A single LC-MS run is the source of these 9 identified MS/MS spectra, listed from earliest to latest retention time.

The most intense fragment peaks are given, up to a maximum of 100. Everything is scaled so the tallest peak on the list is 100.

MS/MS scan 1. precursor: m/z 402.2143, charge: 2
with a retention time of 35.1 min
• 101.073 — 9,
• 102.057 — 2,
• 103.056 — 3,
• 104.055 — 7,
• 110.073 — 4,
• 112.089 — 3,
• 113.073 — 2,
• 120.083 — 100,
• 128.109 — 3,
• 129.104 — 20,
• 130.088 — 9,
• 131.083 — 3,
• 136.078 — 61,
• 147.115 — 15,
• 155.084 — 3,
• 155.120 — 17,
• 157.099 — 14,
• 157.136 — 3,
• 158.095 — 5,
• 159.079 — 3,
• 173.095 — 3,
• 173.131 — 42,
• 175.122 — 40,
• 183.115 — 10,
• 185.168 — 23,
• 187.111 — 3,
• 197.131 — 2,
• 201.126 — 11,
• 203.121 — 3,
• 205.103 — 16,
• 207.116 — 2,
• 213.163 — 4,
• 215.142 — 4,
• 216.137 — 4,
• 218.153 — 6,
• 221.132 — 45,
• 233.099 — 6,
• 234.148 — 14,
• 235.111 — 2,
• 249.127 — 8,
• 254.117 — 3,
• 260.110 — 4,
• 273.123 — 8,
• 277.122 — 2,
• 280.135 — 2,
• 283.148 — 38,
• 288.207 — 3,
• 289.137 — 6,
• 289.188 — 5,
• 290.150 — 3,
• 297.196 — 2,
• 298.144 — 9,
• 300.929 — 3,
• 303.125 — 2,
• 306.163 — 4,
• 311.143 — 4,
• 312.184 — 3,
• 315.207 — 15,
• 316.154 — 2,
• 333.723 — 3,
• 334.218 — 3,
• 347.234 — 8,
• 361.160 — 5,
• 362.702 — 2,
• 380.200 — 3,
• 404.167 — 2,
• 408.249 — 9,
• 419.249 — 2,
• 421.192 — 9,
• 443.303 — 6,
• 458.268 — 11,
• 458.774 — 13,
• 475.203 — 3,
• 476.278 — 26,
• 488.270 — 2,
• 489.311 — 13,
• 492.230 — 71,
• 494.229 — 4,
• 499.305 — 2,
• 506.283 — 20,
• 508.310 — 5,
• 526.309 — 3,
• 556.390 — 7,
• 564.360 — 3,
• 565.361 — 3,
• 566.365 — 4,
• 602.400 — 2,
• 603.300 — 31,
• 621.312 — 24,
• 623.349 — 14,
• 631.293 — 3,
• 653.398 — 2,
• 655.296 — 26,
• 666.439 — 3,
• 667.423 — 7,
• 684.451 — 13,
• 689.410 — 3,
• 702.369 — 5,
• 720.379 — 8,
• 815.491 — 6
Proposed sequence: TMHSISK - good
Cleavages seen: 5 of 6
Fragment annotation: {"104.055": "M immonium", "110.073": "H immonium", "129.104": "y1-H2O", "130.088": "y1-NH3", "147.115": "y1", "205.103": "a2", "216.137": "y2-H2O", "233.099": "b2", "234.148": "y2", "347.234": "y3", "702.369": "y6"}

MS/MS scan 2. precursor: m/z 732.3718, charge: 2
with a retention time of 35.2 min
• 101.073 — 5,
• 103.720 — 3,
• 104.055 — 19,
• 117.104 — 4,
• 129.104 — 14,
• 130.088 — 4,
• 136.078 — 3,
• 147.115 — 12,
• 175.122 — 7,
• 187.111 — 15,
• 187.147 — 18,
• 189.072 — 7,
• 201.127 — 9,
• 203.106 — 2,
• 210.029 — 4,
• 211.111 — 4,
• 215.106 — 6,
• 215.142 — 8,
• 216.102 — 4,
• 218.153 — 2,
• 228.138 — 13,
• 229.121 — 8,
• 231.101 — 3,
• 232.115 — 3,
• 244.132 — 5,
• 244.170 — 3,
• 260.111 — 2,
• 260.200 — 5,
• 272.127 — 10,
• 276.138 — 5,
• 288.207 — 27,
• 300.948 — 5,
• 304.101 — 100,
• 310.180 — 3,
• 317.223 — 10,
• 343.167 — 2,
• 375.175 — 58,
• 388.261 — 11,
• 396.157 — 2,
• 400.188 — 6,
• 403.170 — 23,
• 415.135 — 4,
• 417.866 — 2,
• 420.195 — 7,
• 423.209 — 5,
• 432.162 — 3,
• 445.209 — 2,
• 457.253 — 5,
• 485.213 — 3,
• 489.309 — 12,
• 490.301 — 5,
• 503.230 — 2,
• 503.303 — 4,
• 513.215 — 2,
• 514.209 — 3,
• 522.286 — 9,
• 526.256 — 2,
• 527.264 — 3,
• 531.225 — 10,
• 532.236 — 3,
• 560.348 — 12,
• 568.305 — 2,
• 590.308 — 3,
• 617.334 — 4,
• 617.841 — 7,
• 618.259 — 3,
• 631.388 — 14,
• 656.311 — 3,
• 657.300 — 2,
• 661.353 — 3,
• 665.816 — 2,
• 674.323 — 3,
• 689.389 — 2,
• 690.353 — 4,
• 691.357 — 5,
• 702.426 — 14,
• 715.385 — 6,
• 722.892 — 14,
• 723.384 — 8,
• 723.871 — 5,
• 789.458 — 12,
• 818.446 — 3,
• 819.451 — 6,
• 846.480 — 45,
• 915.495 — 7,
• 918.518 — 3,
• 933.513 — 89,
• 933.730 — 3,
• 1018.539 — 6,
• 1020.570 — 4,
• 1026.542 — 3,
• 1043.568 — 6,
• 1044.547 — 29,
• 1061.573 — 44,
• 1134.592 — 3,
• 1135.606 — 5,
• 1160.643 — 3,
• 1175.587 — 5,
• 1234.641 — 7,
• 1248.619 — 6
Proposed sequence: MGDVQSGSAAATAGIK - firm
Cleavages seen: 14 of 15
Fragment annotation: {"101.073": "Q immonium", "104.055": "M immonium", "129.104": "y1-H2O", "130.088": "y1-NH3", "147.115": "y1", "187.111": "internal DV-CO", "189.072": "b2", "215.106": "internal DV", "216.102": "internal QS", "228.138": "internal VQ", "244.132": "internal AAT", "260.200": "y2", "272.127": "internal GDV", "304.101": "b3", "317.223": "y3", "343.167": "internal DVQ", "375.175": "a4", "388.261": "y4", "400.188": "internal GDVQ", "403.170": "b4", "489.309": "y5", "513.215": "b5-H2O", "514.209": "b5-NH3", "522.286": "y12-H2O++", "560.348": "y6", "618.259": "b6", "631.388": "y7", "702.426": "y8", "789.458": "y9", "846.480": "y10", "915.495": "y11-H2O", "933.513": "y11", "1043.568": "y12-H2O", "1044.547": "y12-NH3", "1061.573": "y12", "1160.643": "y13"}

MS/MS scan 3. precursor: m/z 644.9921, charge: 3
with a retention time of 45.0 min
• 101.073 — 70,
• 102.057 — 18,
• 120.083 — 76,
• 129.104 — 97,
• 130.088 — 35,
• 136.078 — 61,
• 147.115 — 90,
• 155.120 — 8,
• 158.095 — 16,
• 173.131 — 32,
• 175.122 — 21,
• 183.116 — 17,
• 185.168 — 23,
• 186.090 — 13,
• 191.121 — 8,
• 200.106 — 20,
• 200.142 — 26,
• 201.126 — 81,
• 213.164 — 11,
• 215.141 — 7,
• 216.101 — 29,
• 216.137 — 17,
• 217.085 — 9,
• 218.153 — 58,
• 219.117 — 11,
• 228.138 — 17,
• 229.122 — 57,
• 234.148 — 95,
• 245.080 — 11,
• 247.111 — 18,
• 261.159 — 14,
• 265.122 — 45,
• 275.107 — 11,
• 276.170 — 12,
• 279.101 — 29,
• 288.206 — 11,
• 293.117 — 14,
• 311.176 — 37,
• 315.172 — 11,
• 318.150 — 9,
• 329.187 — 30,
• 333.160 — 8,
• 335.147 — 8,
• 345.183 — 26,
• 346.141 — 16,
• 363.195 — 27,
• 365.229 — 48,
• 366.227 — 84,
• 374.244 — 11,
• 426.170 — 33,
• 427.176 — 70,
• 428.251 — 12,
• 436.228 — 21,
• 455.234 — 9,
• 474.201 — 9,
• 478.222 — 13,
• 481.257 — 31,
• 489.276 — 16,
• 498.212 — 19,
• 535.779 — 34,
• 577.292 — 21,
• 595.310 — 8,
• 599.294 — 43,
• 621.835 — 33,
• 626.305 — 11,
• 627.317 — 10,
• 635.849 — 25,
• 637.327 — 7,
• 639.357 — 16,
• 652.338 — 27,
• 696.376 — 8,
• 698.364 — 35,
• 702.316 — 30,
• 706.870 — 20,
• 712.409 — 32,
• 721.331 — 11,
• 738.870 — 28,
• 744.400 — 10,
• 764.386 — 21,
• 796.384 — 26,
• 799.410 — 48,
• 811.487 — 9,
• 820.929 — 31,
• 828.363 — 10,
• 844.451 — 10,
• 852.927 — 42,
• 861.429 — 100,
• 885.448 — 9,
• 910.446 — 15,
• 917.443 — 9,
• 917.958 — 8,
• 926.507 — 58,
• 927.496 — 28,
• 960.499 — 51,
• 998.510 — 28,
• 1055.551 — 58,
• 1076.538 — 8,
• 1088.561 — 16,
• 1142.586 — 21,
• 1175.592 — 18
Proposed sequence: VEIDSM(+15.99)PNELDEITRR - good
Cleavages seen: 6 of 15
Fragment annotation: {"102.057": "E immonium", "158.095": "y1-NH3", "175.122": "y1", "201.126": "a2", "229.122": "b2", "621.835": "y10++", "706.870": "y12-CH4SO++", "738.870": "y12++", "764.386": "y13-CH4SO++", "796.384": "y13++", "820.929": "y14-CH4SO++", "852.927": "y14++", "885.448": "y15-CH4SO++", "917.443": "y15++"}
Further peaks fit a co-eluting peptide: LSQVYVYASMK/2 at m/z 644.84, with y1 147.115, b3 329.187, y4 436.228, y5 599.294, y6 698.364, y7 861.429, y8 960.499, y9 1088.561, y10 1175.592

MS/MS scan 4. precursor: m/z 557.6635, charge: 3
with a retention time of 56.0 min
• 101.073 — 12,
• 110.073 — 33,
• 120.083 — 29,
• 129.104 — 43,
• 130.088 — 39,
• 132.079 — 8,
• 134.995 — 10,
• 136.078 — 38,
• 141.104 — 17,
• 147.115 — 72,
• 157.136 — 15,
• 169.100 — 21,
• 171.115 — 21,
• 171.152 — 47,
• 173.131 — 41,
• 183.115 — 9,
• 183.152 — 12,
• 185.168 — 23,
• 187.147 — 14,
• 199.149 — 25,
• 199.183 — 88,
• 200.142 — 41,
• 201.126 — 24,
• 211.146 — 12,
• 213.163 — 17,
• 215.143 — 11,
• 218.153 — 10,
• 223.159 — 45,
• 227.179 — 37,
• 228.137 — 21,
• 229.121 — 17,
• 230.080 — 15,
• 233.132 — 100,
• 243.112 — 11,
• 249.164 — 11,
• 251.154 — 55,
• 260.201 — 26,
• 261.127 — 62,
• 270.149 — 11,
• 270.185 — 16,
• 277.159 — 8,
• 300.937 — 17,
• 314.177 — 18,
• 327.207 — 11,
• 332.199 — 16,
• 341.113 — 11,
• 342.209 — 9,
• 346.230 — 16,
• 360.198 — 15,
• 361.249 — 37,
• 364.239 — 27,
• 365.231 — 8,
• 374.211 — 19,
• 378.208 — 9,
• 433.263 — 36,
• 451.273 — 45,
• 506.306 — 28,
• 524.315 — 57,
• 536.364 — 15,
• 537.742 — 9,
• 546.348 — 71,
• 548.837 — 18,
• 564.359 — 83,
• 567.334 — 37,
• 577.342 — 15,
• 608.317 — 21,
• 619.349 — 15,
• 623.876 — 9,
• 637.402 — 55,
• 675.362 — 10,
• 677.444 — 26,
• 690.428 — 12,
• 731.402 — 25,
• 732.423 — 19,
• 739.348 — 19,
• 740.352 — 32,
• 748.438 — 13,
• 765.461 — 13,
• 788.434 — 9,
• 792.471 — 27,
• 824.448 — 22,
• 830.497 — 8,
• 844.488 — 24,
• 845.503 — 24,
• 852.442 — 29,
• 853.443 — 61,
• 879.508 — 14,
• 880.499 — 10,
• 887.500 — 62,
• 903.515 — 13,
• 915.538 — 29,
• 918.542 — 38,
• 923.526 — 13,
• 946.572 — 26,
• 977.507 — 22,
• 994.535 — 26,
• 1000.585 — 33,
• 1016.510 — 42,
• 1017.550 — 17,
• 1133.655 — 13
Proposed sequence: HIISLLDNQLYTIK - firm
Cleavages seen: 12 of 13
Fragment annotation: {"101.073": "Q immonium", "110.073": "H immonium", "129.104": "y1-H2O", "130.088": "y1-NH3", "136.078": "Y immonium", "147.115": "y1", "223.159": "a2", "251.154": "b2", "260.201": "y2", "342.209": "internal LLD", "346.230": "b3-H2O", "360.198": "internal LYT-H2O", "361.249": "y3", "364.239": "b3", "378.208": "internal LYT", "433.263": "b4-H2O", "451.273": "b4", "506.306": "y4-H2O", "524.315": "y4", "536.364": "a5", "546.348": "b5-H2O", "564.359": "b5", "637.402": "y5", "677.444": "b6", "748.438": "y6-NH3", "765.461": "y6", "792.471": "b7", "879.508": "y7", "977.507": "y8-NH3", "994.535": "y8", "1017.550": "b9-NH3"}

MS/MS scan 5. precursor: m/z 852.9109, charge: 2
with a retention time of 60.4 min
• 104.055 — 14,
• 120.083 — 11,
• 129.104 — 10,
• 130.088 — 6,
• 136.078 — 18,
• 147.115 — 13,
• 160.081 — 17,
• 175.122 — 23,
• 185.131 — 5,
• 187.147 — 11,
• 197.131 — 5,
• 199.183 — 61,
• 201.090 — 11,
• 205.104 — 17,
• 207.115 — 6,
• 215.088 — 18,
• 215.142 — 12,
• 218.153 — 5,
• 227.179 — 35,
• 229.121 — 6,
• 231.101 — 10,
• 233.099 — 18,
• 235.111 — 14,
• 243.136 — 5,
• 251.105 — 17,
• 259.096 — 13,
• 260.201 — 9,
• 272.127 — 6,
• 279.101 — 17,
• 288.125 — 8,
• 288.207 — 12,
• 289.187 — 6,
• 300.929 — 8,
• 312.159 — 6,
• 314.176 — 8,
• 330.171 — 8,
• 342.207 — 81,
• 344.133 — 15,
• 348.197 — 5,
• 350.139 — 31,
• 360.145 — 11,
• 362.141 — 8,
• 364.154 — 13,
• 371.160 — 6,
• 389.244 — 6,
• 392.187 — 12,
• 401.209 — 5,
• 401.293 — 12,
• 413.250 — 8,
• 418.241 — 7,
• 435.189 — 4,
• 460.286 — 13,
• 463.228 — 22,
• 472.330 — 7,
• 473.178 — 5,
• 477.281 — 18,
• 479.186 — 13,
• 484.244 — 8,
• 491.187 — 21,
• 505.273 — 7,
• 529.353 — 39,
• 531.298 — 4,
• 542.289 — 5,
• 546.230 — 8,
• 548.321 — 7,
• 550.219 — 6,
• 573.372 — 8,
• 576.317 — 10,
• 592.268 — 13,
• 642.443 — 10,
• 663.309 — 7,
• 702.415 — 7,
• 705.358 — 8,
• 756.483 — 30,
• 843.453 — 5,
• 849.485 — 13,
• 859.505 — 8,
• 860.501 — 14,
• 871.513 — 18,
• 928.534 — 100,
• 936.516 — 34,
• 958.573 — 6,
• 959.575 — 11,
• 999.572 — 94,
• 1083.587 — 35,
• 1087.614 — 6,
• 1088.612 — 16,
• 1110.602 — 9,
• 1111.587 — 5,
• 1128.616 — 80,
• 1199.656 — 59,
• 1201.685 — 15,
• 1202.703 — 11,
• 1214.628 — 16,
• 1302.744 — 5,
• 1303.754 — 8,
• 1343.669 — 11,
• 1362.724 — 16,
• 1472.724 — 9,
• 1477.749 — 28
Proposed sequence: MTEEMFSFEIAELK - firm
Cleavages seen: 12 of 13
Fragment annotation: {"104.055": "M immonium", "120.083": "F immonium", "129.104": "y1-H2O", "130.088": "y1-NH3", "147.115": "y1", "205.104": "a2", "215.088": "b2-H2O", "233.099": "b2", "260.201": "y2", "344.133": "b3-H2O", "362.141": "b3", "389.244": "y3", "460.286": "y4", "473.178": "b4-H2O", "491.187": "b4", "573.372": "y5", "702.415": "y6", "849.485": "y7", "936.516": "y8", "1083.587": "y9", "1214.628": "y10", "1343.669": "y11", "1472.724": "y12"}
Further peaks fit a co-eluting peptide: ITDATLEVSQLIEAAK/2 at m/z 851.48, with b2 215.142, y2 218.153, b3 330.171, b4 401.209, b8 843.453, y8 859.505, y9 958.573, y10 1087.614

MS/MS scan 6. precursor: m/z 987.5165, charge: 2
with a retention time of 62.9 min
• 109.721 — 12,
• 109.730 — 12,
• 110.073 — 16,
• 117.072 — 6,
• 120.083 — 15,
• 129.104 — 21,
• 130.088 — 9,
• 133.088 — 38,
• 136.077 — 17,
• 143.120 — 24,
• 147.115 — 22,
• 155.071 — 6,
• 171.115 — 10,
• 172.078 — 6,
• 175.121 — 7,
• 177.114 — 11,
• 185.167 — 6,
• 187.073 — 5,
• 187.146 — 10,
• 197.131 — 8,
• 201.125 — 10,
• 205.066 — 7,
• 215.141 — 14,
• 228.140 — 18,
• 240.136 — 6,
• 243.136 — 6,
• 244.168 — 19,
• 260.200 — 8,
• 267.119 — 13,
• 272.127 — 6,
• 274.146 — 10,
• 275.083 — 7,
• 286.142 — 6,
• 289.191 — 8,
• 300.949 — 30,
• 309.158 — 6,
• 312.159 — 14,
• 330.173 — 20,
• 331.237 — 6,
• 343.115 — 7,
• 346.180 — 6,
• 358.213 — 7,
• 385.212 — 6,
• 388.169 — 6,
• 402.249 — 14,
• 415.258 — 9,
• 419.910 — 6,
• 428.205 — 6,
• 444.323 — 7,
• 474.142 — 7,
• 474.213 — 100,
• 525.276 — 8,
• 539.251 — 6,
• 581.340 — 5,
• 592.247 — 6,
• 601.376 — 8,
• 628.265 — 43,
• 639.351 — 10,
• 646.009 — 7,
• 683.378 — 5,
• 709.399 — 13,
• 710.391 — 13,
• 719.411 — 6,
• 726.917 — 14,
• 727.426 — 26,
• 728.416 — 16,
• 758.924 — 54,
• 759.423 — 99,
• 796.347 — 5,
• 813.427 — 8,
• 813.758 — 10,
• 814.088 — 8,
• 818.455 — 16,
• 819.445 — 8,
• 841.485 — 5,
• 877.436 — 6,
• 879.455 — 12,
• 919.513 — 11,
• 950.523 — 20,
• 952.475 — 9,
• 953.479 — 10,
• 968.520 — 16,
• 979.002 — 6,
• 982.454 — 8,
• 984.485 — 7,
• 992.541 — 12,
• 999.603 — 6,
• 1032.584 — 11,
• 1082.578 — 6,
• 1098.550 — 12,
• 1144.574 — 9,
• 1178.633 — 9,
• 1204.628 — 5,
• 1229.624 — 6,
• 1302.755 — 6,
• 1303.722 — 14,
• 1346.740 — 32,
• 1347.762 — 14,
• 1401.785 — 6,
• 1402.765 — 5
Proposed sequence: (-17.03)-QKEGSDPASVIYDALQAAK - good
Cleavages seen: 8 of 18
Fragment annotation: {"129.104": "y1-H2O", "130.088": "y1-NH3", "136.077": "Y immonium", "147.115": "y1", "201.125": "y2-NH3", "240.136": "b2", "289.191": "y3", "601.376": "y6", "628.265": "b6", "796.347": "b8", "879.455": "y8", "979.002": "parent-NH3++", "982.454": "b10", "992.541": "y9", "1178.633": "y11", "1346.740": "y13"}

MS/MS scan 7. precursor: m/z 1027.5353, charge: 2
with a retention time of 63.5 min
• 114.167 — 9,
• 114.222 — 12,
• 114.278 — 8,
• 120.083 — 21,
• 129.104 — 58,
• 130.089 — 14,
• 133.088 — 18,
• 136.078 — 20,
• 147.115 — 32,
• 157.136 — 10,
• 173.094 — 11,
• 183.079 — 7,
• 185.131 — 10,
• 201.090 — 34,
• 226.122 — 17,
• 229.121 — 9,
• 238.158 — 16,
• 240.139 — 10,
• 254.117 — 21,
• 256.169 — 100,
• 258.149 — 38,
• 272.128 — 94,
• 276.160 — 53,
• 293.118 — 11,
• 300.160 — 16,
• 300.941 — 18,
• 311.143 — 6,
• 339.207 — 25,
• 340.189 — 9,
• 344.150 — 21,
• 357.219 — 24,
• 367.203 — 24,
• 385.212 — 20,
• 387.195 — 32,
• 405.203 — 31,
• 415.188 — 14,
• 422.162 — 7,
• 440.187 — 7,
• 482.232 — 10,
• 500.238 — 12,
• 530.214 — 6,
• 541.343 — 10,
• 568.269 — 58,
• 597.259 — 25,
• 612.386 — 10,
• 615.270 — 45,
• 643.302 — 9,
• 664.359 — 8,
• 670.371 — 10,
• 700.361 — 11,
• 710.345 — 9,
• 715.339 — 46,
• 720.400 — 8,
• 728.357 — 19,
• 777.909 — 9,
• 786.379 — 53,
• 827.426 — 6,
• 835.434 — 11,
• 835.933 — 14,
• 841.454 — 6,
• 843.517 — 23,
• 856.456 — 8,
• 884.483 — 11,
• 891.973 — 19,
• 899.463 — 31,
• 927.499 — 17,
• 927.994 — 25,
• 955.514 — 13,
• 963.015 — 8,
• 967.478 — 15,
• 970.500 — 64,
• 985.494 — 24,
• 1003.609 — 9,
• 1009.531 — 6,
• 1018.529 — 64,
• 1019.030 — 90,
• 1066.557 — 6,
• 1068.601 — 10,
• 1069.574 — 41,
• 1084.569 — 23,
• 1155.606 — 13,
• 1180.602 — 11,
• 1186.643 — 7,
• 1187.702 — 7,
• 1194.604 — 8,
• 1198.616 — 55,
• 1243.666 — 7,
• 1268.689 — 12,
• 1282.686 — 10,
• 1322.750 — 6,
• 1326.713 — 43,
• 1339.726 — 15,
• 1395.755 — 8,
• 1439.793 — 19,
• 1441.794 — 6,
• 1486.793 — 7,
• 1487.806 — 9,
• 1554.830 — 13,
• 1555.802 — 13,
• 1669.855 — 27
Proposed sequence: EAAIDDLKEVALAFYEEK - firm
Cleavages seen: 17 of 17
Fragment annotation: {"120.083": "F immonium", "129.104": "y1-H2O", "130.089": "y1-NH3", "136.078": "Y immonium", "147.115": "y1", "157.136": "internal AI-CO", "173.094": "a2", "183.079": "b2-H2O", "185.131": "internal AI", "201.090": "b2", "229.121": "internal ID", "254.117": "b3-H2O", "256.169": "internal AAI", "258.149": "y2-H2O", "272.128": "b3", "276.160": "y2", "293.118": "internal YE", "300.160": "internal AID", "311.143": "internal FY", "344.150": "internal IDD", "357.219": "a4", "367.203": "b4-H2O", "385.212": "b4", "387.195": "y3-H2O", "405.203": "y3", "415.188": "internal AIDD", "422.162": "internal YEE", "440.187": "internal FYE", "482.232": "b5-H2O", "500.238": "b5", "568.269": "y4", "597.259": "b6-H2O", "615.270": "b6", "670.371": "b13++", "700.361": "a7", "710.345": "b7-H2O", "715.339": "y5", "720.400": "y12++", "728.357": "b7", "777.909": "y13++", "786.379": "y6", "835.434": "y14++", "835.933": "y14++ isotope", "856.456": "b8", "891.973": "y15++", "899.463": "y7", "927.499": "y16++", "927.994": "y16++ isotope", "963.015": "y17++", "967.478": "b9-H2O", "970.500": "y8", "985.494": "b9", "1018.529": "parent-H2O++", "1019.030": "parent-NH3++", "1066.557": "b10-H2O", "1069.574": "y9", "1084.569": "b10", "1155.606": "b11", "1180.602": "y10-H2O", "1198.616": "y10", "1268.689": "b12", "1326.713": "y11", "1339.726": "b13", "1439.793": "y12", "1486.793": "b14", "1487.806": "b14 isotope", "1554.830": "y13", "1669.855": "y14"}

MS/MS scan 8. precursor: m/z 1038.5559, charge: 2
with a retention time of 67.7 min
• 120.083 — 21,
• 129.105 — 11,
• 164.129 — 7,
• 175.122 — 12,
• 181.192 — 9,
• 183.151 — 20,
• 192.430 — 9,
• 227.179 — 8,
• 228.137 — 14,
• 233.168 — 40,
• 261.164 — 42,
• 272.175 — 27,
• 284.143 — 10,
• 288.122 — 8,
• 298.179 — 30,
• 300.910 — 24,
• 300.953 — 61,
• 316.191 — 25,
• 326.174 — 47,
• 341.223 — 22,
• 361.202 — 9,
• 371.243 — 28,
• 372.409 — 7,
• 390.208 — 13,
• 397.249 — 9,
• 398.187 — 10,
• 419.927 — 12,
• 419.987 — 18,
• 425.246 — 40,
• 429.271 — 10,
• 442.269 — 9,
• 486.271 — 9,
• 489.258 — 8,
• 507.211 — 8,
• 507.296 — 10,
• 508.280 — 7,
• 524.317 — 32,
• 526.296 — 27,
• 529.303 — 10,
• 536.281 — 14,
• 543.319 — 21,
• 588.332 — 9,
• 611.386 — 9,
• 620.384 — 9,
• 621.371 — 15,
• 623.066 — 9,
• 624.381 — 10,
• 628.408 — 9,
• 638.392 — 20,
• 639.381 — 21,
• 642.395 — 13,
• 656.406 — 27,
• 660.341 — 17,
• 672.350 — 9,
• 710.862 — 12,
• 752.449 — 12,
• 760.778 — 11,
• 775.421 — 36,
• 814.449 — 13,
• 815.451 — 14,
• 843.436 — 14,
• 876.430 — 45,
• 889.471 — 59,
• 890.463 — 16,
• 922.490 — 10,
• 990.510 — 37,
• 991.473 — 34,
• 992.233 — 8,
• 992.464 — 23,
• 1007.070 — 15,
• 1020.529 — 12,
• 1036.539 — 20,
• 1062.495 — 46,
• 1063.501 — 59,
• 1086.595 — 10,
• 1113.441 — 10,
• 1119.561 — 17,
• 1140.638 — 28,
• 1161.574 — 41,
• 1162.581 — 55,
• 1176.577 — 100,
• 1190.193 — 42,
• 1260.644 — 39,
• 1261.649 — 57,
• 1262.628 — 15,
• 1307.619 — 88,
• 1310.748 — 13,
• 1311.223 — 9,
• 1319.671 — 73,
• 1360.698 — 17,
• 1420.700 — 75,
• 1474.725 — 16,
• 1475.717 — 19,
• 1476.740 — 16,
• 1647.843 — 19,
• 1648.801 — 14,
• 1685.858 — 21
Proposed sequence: TTLLNIIMGETPTSGSVWR - firm
Cleavages seen: 11 of 18
Fragment annotation: {"175.122": "y1", "288.122": "internal GET", "298.179": "b3-H2O", "316.191": "b3", "341.223": "internal LLN", "361.202": "y2", "429.271": "b4", "442.269": "internal TLLN", "526.296": "b5-NH3", "543.319": "b5", "628.408": "a6", "638.392": "b6-H2O", "639.381": "b6-NH3", "656.406": "b6", "710.862": "y13++", "889.471": "y8", "990.510": "y9", "1086.595": "b10", "1119.561": "y10", "1176.577": "y11", "1307.619": "y12", "1420.700": "y13", "1647.843": "y15"}
Further peaks fit a co-eluting peptide: FLEPIDVVVADGFGEDVPR/2 at m/z 1037.54, with b2 261.164, y2 272.175, y3 371.243, b3 390.208, y4 486.271, b7 814.449, y8 876.430, y10 1062.495, y11 1161.574, y12 1260.644, y14 1474.725

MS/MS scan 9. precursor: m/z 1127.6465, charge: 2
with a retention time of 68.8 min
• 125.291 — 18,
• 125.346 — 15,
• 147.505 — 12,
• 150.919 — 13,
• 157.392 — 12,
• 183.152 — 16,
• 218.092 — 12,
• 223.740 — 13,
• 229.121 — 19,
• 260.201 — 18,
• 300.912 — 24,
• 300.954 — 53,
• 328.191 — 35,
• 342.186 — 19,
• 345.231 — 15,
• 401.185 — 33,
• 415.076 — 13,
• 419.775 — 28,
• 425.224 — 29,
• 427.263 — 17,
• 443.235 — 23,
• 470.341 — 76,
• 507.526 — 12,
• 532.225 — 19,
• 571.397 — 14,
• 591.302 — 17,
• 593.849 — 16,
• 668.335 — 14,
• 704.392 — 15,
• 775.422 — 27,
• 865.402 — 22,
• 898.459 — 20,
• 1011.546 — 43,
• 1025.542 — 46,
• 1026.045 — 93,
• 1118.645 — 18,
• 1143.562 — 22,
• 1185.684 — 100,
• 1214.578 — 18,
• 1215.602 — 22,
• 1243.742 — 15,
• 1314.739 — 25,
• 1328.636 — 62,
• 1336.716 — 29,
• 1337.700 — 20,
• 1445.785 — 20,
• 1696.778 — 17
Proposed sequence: REDMPIGVLPIDSIFTPILK - good
Cleavages seen: 7 of 19
Fragment annotation: {"260.201": "y2", "401.185": "b3", "470.341": "y4", "532.225": "b4", "898.459": "b8", "1011.546": "b9", "1118.645": "parent-H2O++", "1243.742": "y11", "1336.716": "b12"}

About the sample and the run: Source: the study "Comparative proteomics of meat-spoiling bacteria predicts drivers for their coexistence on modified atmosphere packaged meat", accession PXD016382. Sample conditions: material: bacterial cells; medium: meat simulation medium; time: exponential growth phase. Enzyme: trypsin. Fragmentation was carried out by HCD, with Q Exactive HF-X as the instrument.